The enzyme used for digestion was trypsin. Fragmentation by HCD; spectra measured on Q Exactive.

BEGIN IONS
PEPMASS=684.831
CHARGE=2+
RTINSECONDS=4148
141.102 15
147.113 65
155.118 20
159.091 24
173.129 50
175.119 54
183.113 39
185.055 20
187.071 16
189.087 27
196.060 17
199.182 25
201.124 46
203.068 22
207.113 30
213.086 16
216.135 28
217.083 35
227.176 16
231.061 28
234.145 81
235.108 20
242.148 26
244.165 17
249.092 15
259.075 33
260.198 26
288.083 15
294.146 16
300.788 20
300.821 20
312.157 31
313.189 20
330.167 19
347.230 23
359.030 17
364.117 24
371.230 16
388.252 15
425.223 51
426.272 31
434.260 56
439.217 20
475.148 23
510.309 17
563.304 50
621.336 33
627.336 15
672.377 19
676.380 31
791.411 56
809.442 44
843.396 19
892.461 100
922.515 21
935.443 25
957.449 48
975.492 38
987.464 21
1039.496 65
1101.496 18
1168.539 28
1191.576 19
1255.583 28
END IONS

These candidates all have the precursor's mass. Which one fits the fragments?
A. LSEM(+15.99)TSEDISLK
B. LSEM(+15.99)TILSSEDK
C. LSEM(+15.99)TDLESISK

C, i.e. LSEM(+15.99)TDLESISK. A count of matched b and y ions gives 10 for A, 8 for B and 12 for C.

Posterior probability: 99%
Marked peaks: 147.113 [y1]; 234.145 [y2]; 347.230 [y3]; 434.260 [y4]; 563.304 [y5]; 791.411 [y7]; 892.461 [y8]; 1039.496 [y9]; 1168.539 [y10]; 1255.583 [y11]; 201.124 [b2]; 330.167 [b3]; 216.135 [y2-H2O]; 1191.576 [y11-CH4SO]; 183.113 [b2-H2O]; 312.157 [b3-H2O]; 173.129 [a2]; 189.087 [internal SE-CO]; 217.083 [internal SE]; 249.092 [internal M(+15.99)T]; 364.117 [internal SEM(+15.99)]